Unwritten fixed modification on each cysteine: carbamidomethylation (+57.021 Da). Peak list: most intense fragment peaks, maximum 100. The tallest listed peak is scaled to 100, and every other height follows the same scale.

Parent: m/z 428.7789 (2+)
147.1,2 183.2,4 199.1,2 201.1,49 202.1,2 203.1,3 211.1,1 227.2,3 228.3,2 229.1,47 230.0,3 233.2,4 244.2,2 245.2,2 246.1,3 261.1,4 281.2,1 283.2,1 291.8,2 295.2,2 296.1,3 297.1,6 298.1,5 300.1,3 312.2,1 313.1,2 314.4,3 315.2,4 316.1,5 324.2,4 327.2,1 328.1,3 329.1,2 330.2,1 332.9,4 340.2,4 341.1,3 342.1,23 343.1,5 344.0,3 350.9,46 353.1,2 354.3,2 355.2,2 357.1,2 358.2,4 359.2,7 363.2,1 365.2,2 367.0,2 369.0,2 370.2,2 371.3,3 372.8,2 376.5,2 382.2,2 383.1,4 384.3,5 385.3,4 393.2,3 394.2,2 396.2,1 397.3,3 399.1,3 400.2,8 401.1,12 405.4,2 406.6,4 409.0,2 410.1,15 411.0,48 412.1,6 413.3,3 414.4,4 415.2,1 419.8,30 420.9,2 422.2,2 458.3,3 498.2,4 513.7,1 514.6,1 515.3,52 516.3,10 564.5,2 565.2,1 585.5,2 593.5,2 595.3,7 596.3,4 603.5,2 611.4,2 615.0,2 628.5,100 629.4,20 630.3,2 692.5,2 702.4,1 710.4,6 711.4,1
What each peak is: 147.1 y(1) +K, 246.1 y(2) +V, 359.2 y(3) +L, 458.3 y(4) +V, 515.3 y(5) +G, 628.5 y(6) +L, 229.1 b(2) +DL, 342.1 b(3) +L, 399.1 b(4) +G, 710.4 b(7) +VLV, 324.2 b(3)-H2O, 201.1 a(2), 419.8 precursor-H2O^2+, 516.3 y(5) isotope, 629.4 y(6) isotope, 711.4 b(7) isotope
Suggested sequence: DLLGVLVK
Reliability: confident
Runners-up: nothing close
PTMs: none
Chemical formula: C40H73N9O11
Precursor error: +0.3 ppm
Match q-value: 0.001
Precursor neutral mass: 855.543 Da
Peptide ends: one end was not made by the enzyme
Order not fixed by the main ion series: D1-L2

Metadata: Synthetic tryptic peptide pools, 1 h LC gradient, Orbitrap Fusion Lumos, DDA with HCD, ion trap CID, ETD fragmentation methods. The spectra were recorded with CID fragmentation. Fragment tolerance: 0.5 m/z. The sample consists of synthetic peptides.